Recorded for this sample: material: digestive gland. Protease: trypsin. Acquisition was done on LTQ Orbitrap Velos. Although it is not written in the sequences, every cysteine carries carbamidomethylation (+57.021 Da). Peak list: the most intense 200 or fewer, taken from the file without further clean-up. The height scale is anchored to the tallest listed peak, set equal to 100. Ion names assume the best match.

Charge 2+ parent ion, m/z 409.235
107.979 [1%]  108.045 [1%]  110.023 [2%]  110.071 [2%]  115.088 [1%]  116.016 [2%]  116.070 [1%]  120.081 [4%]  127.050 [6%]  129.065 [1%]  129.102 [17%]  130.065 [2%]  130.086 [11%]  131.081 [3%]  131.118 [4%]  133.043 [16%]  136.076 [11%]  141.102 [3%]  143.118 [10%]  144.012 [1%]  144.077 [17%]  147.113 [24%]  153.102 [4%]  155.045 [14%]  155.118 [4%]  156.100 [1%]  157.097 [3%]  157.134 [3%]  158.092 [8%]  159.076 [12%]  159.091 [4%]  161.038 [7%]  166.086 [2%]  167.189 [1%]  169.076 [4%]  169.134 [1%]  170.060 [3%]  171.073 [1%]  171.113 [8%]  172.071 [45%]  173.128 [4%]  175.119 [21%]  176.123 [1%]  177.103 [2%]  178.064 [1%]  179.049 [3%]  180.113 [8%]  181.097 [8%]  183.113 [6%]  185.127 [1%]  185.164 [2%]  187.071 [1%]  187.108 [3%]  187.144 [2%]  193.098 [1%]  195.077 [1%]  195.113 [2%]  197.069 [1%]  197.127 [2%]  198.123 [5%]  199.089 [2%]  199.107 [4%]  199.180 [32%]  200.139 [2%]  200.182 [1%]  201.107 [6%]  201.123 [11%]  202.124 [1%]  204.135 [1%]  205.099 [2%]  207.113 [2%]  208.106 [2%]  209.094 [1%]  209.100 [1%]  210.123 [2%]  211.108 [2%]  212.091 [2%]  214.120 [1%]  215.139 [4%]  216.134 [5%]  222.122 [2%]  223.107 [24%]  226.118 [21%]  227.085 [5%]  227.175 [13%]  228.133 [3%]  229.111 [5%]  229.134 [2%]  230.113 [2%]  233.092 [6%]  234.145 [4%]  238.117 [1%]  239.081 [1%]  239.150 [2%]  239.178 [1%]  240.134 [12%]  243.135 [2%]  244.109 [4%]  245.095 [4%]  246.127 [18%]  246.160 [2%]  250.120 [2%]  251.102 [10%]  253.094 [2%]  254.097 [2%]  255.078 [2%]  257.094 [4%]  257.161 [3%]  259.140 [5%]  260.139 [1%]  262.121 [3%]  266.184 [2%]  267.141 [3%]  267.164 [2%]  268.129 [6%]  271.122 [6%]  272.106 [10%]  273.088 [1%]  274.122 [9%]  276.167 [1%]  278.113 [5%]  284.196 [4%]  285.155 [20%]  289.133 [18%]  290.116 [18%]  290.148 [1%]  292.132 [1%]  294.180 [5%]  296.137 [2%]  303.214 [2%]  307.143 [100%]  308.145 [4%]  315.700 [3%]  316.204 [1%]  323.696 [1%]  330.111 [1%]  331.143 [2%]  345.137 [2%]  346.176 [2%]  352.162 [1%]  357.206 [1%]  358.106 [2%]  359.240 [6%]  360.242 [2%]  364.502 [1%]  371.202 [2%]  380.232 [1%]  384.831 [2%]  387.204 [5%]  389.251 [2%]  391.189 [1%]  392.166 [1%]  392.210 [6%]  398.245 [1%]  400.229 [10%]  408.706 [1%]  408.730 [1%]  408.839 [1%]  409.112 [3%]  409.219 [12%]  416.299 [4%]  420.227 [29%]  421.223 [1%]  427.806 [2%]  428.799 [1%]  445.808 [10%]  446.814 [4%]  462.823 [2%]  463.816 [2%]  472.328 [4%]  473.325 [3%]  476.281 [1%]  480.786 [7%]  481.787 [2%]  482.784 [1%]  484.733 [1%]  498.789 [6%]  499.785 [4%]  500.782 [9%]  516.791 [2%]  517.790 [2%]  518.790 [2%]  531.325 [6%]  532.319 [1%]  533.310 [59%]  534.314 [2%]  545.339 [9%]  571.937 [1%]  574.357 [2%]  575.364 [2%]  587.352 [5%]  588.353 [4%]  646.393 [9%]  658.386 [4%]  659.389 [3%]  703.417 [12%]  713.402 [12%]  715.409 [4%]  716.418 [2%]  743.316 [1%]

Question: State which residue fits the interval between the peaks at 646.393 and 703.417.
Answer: The two peaks differ by 57.024; this matches glycine (G), residue mass 57.021.

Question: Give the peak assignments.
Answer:
y1: 147.113
y2: 307.143
y3: 420.227
y4: 533.310
y5: 646.393
y6: 703.417
b2: 172.071
b3: 285.155
y1-H2O: 129.102
y1-NH3: 130.086
y2-H2O: 289.133
y2-NH3: 290.116
b2-NH3: 155.045
b3-H2O: 267.141
b3-NH3: 268.129
b4-H2O: 380.232
a2: 144.077
a3: 257.161
parent-H2O++: 400.229
GI-CO internal: 143.118
GI internal: 171.113
IL-CO internal: 199.180
IL internal: 227.175
IC-CO internal: 246.127
IC internal: 274.122
GIL internal: 284.196
LIC internal: 387.204
imm. C(cam): 133.043
IL-CO internal isotope: 200.182
y2 isotope: 308.145
y4 isotope: 534.314

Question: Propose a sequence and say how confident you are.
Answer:
* NGILICK: almost certain

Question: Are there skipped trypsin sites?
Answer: The peptide contains none.

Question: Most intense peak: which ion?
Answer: Peak m/z 307.143 -> y2: the last 2 residues (CK), charge 1+.